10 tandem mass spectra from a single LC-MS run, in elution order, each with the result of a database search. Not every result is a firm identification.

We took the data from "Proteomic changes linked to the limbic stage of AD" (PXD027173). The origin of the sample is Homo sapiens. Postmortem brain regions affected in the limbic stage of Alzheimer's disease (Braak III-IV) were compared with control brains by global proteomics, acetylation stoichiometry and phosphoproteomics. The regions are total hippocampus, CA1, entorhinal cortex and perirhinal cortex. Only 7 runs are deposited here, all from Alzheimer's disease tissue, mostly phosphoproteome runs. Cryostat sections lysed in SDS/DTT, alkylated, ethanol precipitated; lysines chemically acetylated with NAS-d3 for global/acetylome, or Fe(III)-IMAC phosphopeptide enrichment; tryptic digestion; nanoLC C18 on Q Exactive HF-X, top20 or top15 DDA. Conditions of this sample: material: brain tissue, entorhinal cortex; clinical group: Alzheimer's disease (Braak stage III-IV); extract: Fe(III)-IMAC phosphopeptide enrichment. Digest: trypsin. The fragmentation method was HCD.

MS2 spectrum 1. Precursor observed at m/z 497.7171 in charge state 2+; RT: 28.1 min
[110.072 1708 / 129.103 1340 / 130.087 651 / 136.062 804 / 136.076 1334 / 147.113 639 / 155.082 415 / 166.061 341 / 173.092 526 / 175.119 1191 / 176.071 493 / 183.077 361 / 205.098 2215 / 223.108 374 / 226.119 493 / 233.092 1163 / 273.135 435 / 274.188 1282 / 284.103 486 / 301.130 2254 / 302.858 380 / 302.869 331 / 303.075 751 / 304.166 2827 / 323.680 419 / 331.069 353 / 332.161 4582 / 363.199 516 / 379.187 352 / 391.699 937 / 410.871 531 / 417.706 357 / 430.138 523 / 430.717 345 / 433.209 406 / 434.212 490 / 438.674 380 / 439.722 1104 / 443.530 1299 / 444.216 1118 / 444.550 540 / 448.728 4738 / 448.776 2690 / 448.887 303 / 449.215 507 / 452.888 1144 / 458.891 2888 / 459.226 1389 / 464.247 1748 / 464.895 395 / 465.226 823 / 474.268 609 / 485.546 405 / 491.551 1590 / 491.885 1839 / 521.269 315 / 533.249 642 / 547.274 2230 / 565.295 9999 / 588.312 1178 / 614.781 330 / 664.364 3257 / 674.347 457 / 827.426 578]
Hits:
1. S[Phospho]YVTTSTR, probability 99%
What each peak is: 136.076 [imm Y], 175.119 [y1], 233.092 [b2-98], 303.075 [a2], 323.680 [y6-18^2], 331.069 [b2], 332.161 [b3-98], 363.199 [y3], 430.138 [b3], 433.209 [b4-98], 448.728 [precursor-98^2], 464.247 [y4], 565.295 [y5], 664.364 [y6], 827.426 [y7]

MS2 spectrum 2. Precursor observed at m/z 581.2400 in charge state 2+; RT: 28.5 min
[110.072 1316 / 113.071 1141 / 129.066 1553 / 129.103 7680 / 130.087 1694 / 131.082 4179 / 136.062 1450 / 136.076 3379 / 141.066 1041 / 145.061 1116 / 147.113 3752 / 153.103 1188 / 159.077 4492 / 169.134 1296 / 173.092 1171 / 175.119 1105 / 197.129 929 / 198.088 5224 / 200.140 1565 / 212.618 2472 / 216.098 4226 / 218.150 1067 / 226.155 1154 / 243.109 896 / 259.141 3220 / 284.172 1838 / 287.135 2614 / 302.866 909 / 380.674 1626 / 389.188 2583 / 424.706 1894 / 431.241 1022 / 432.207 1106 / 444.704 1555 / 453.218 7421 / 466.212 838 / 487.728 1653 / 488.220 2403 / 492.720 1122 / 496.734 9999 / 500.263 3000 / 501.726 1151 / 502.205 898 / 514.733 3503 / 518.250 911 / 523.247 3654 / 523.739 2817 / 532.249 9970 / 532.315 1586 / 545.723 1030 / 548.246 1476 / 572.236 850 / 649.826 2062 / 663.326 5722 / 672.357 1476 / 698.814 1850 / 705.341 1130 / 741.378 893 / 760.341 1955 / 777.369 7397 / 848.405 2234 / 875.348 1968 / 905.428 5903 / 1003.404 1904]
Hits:
1. ASGANYS[Phospho]FHK, probability 99%
What each peak is: 110.072 [imm H], 129.066 [internal GA], 129.103 [y1-18], 130.087 [y1-17], 131.082 [a2], 136.076 [imm Y], 141.066 [b2-18], 145.061 [internal SG], 147.113 [y1], 159.077 [b2], 198.088 [b3-18], 216.098 [b3], 243.109 [internal GAN], 259.141 [a4], 284.172 [y2], 287.135 [b4], 389.188 [y6-98^2], 424.706 [y7-98^2], 431.241 [y3], 453.218 [y8-98^2], 496.734 [y9-98^2], 500.263 [y4-98], 502.205 [y8^2], 532.249 [precursor-98^2], 545.723 [y9^2], 572.236 [precursor-18^2], 663.326 [y5-98], 777.369 [y6-98], 848.405 [y7-98], 875.348 [y6], 905.428 [y8-98], 1003.404 [y8]

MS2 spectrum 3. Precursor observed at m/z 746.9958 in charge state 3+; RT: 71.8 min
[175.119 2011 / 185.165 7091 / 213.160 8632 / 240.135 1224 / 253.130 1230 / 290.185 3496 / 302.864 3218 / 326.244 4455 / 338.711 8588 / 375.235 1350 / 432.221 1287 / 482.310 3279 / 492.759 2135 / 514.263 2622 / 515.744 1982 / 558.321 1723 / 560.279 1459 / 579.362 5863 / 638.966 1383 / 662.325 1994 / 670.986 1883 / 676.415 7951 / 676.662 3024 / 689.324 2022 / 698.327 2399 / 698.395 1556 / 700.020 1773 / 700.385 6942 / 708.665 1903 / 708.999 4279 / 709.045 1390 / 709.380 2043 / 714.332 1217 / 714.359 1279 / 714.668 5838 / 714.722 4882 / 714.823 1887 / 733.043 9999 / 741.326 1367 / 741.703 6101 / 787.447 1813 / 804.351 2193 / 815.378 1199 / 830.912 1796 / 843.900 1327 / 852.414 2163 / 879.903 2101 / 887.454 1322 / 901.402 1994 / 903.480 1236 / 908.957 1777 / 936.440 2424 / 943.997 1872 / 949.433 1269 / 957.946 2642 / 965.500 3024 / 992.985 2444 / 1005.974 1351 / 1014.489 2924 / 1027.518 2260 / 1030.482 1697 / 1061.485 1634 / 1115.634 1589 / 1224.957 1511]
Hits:
1. [Gln->pyro-Glu]-QKGSY[Phospho]LTHEASGLDEQGEAR, probability 75%
2. [Gln->pyro-Glu]-QKGSYLT[Phospho]HEASGLDEQGEAR, probability 10%
3. [Gln->pyro-Glu]-QKGS[Phospho]YLTHEASGLDEQGEAR, probability 5%
What each peak is (first sequence): 175.119 [y1], 240.135 [b2], 432.221 [y4], 560.279 [y5], 689.324 [y6], 714.332 [precursor-98^3], 741.326 [precursor-17^3], 804.351 [y7], 1061.485 [y10]

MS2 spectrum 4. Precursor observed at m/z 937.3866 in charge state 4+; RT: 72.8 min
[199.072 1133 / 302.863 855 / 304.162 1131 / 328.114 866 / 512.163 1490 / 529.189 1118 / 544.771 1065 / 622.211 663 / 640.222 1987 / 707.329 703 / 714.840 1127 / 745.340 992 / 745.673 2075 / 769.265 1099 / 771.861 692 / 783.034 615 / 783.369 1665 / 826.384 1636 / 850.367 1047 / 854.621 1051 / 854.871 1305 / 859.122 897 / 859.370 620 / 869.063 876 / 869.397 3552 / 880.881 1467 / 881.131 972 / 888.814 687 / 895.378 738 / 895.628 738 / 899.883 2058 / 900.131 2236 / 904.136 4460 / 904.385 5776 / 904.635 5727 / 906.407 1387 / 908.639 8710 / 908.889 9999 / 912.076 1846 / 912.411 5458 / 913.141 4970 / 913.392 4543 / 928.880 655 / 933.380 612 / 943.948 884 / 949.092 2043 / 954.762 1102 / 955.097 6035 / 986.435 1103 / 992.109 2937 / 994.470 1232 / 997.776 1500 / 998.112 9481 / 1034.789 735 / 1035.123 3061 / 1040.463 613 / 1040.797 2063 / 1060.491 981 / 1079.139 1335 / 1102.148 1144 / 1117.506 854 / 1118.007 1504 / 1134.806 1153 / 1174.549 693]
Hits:
1. ES[Phospho]ESDQEQEEEIDMTSEKNPQDEQERIEER, probability 50%
2. ESES[Phospho]DQEQEEEIDMTSEKNPQDEQERIEER, probability 40%
What each peak is (first sequence): 199.072 [b2-98], 304.162 [y2], 328.114 [b3-98], 544.771 [y8^2], 714.840 [y11^2], 745.340 [y18^3], 745.673 [y18^3 iso1], 771.861 [y12^2], 783.034 [y19^3], 783.369 [y19^3 iso1], 869.063 [y21^3], 912.076 [y22^3], 912.411 [y22^3 iso1], 943.948 [y15^2], 954.762 [y23^3], 994.470 [y16^2], 997.776 [y24^3], 1040.463 [y25^3], 1040.797 [y25^3 iso1], 1117.506 [y18^2], 1118.007 [y18^2 iso1]

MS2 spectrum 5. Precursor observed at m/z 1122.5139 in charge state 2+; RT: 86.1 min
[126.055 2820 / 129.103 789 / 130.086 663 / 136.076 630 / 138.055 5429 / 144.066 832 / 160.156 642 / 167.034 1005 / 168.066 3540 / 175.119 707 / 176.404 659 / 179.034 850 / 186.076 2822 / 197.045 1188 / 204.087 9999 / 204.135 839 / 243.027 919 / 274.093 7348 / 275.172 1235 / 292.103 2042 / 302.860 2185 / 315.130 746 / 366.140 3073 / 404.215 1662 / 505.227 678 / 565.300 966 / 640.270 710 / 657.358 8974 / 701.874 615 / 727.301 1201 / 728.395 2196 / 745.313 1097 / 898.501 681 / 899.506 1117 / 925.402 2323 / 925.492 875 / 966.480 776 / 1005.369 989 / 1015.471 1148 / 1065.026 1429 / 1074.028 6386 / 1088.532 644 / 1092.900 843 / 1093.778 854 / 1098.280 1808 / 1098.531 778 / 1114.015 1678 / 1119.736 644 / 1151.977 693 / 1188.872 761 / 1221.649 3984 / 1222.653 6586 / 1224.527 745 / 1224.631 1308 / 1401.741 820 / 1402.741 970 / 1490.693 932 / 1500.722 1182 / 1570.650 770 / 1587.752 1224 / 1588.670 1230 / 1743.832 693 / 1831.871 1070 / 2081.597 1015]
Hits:
1. SQGGGDGVS[Phospho]PTPPEGLAPGVEAGK, probability 40%
2. S[Phospho]QGGGDGVSPTPPEGLAPGVEAGK, probability 35%
3. SQGGGDGVSPT[Phospho]PPEGLAPGVEAGK, probability 15%
What each peak is (first sequence): 129.103 [y1-18], 130.086 [y1-17], 204.135 [y2], 275.172 [y3], 404.215 [y4], 565.300 [internal PPEGLA], 640.270 [b8-18], 657.358 [y7], 727.301 [b9-98], 728.395 [y8], 898.501 [y10], 925.402 [b11-98], 1005.369 [b11-18], 1221.649 [y13], 1401.741 [y15-18], 1402.741 [y15-18 iso1], 1570.650 [b17-17]

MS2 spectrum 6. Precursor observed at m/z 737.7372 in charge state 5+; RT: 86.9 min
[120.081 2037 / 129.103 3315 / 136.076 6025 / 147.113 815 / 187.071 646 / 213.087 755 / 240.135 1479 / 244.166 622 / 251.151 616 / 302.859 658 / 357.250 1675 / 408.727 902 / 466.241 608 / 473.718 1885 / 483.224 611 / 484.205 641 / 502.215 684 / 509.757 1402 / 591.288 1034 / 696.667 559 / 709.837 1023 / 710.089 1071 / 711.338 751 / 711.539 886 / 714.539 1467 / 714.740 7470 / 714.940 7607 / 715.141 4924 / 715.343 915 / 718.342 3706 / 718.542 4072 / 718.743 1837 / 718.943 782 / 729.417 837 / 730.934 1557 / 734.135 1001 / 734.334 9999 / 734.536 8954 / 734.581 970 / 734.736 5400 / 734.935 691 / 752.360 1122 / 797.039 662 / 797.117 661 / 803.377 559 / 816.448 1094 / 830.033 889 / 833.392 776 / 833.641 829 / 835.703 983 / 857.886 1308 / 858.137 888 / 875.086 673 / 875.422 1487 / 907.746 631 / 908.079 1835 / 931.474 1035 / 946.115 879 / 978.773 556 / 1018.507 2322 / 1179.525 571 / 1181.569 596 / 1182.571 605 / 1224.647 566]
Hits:
1. EKEDLHPDPEIQS[Phospho]VKDETFGEYSDSDEKPLK, probability 60%
2. EKEDLHPDPEIQSVKDET[Phospho]FGEYSDSDEKPLK, probability 25%
What each peak is (first sequence): 120.081 [imm F], 129.103 [y1-18], 136.076 [imm Y], 147.113 [y1], 240.135 [b2-18], 357.250 [y3], 408.727 [y7^2], 466.241 [y8^2], 473.718 [b8-18^2], 484.205 [b4-18], 502.215 [b4], 509.757 [y9^2], 591.288 [y10^2], 729.417 [y6], 734.135 [precursor-18^5], 734.334 [precursor-17^5], 734.536 [precursor-17^5 iso1], 734.736 [precursor-17^5 iso2], 734.935 [precursor-17^5 iso3], 752.360 [b6], 816.448 [y7], 907.746 [y23^3], 908.079 [y23^3 iso1], 931.474 [y8], 1018.507 [y9], 1179.525 [b20-17^2], 1181.569 [y10], 1182.571 [y10 iso1]

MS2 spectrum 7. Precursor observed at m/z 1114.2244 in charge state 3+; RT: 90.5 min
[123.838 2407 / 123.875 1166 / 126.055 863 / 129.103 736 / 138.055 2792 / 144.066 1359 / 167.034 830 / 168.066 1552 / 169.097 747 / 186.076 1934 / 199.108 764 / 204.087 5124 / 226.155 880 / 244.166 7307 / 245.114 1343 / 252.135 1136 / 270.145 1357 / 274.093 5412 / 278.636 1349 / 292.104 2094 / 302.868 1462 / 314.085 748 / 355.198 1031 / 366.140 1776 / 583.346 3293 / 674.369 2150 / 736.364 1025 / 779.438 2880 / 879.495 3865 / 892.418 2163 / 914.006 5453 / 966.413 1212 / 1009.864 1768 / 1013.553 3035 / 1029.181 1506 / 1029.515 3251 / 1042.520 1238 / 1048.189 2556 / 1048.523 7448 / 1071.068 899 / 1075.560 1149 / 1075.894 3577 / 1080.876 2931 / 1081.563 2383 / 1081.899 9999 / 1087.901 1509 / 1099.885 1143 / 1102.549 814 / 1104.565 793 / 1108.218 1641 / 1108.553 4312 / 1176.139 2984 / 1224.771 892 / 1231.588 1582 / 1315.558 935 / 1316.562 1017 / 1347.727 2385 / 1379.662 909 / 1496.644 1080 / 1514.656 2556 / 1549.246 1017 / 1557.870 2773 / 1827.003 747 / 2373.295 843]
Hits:
1. TPGPPSAQSS[Phospho]PIDAQPATPLPQKDPAQPLEPK, probability 65%
2. TPGPPSAQS[Phospho]SPIDAQPATPLPQKDPAQPLEPK, probability 20%
What each peak is (first sequence): 129.103 [y1-18], 169.097 [internal PA], 199.108 [b2], 226.155 [y2-18], 244.166 [y2], 252.135 [internal PGP], 270.145 [internal PAT], 355.198 [y3-18], 583.346 [y5], 674.369 [y12^2], 736.364 [b8], 779.438 [y14^2], 879.495 [y8], 892.418 [b10-98], 914.006 [y17^2], 1013.553 [y19^2], 1029.181 [y29^3], 1029.515 [y29^3 iso1], 1048.189 [y30^3], 1048.523 [y30^3 iso1], 1071.068 [y20^2], 1081.563 [precursor-98^3], 1102.549 [b12-98], 1108.218 [precursor-18^3], 1108.553 [precursor-17^3], 1176.139 [y22^2], 1231.588 [b24^2], 1315.558 [b13], 1316.562 [b13 iso1], 1347.727 [y12], 1379.662 [b27^2], 1496.644 [b15-18], 1514.656 [b15], 1549.246 [b30^2], 1557.870 [y14], 1827.003 [y17]

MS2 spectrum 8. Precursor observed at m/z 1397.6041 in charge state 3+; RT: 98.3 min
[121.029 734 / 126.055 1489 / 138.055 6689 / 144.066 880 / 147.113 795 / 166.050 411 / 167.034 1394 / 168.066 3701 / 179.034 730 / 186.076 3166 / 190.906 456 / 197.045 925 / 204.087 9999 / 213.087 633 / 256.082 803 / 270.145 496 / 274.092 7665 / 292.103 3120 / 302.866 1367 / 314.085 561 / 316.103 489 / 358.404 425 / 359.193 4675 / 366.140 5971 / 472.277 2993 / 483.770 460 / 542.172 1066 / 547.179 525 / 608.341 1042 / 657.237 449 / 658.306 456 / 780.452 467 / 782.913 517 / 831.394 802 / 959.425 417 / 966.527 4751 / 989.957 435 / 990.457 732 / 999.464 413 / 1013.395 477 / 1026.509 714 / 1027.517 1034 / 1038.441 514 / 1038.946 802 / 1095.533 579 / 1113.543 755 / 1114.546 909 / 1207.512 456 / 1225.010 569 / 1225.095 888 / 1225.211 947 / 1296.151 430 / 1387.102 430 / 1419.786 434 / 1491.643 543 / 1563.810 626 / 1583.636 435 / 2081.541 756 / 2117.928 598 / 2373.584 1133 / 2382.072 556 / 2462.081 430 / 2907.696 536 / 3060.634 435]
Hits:
1. APTPVSASSEVSPESQEDSETPAEEDSGS[Phospho]EQPPNSVLPDK, probability 50%
2. APTPVSASSEVSPESQEDSETPAEEDS[Phospho]GSEQPPNSVLPDK, probability 10%
What each peak is (first sequence): 147.113 [y1], 270.145 [b3], 359.193 [y3], 472.277 [y4], 483.770 [y9^2], 966.527 [y9], 1026.509 [b11], 1038.441 [y19^2], 1038.946 [y19^2 iso1], 1095.533 [b12-18], 1113.543 [b12], 1114.546 [b12 iso1]

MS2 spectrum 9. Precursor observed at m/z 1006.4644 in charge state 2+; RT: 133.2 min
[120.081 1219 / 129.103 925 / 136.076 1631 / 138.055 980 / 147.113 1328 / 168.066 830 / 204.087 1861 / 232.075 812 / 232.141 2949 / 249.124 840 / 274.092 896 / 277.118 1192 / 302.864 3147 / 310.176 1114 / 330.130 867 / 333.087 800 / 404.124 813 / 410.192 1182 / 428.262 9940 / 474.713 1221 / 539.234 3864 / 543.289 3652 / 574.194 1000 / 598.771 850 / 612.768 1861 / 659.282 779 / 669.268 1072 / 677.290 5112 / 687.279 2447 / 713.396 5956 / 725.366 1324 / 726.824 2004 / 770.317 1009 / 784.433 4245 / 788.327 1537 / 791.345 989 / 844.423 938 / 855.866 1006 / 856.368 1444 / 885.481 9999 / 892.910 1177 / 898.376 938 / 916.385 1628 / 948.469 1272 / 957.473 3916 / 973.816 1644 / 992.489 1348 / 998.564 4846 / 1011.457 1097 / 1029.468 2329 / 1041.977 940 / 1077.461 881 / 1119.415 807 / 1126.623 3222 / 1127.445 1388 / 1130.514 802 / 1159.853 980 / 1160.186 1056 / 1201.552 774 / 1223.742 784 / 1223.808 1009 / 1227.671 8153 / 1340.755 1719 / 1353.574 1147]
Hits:
1. AC[Carbamidomethyl]GDS[Phospho]TLTQITAGLDPVGR, probability 70%
2. AC[Carbamidomethyl]GDST[Phospho]LTQITAGLDPVGR, probability 25%
What each peak is (first sequence): 232.075 [b2], 232.141 [y2], 333.087 [internal C[Carbamidomethyl]GD], 404.124 [b4], 428.262 [y4], 543.289 [y5], 574.194 [b6-98], 687.279 [b7-98], 713.396 [y7], 784.433 [y8], 788.327 [b8-98], 885.481 [y9], 916.385 [b9-98], 957.473 [precursor-98^2], 998.564 [y10], 1029.468 [b10-98], 1126.623 [y11], 1127.445 [b10], 1130.514 [b11-98], 1201.552 [b12-98], 1227.671 [y12], 1340.755 [y13]

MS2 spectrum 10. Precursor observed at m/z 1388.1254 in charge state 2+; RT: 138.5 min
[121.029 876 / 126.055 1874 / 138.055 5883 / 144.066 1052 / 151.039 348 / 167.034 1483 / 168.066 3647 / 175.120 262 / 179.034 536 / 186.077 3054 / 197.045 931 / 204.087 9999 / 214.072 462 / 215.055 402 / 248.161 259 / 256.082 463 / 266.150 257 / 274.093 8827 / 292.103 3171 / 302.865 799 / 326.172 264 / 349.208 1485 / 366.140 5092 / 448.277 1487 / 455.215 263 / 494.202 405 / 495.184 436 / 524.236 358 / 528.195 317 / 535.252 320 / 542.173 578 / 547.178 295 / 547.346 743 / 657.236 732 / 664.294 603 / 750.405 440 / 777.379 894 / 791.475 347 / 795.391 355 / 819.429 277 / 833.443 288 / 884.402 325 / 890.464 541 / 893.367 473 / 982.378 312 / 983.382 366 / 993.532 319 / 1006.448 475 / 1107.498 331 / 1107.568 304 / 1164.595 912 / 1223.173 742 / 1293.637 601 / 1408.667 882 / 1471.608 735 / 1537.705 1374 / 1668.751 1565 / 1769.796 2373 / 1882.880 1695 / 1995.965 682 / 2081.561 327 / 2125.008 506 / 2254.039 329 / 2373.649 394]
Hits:
1. ASS[Phospho]PVEELLTMEDEGNSDMLVVTTK, probability 75%
2. AS[Phospho]SPVEELLTMEDEGNSDMLVVTTK, probability 20%
What each peak is (first sequence): 248.161 [y2], 326.172 [internal PVE], 349.208 [y3], 448.277 [y4], 455.215 [internal PVEE], 547.346 [y5], 791.475 [y7], 795.391 [b8-98], 893.367 [b8], 993.532 [y9], 1006.448 [b9], 1107.498 [b10], 1107.568 [y10], 1164.595 [y11], 1293.637 [y12], 1408.667 [y13], 1537.705 [y14], 1668.751 [y15], 1769.796 [y16], 1882.880 [y17], 1995.965 [y18], 2125.008 [y19], 2254.039 [y20]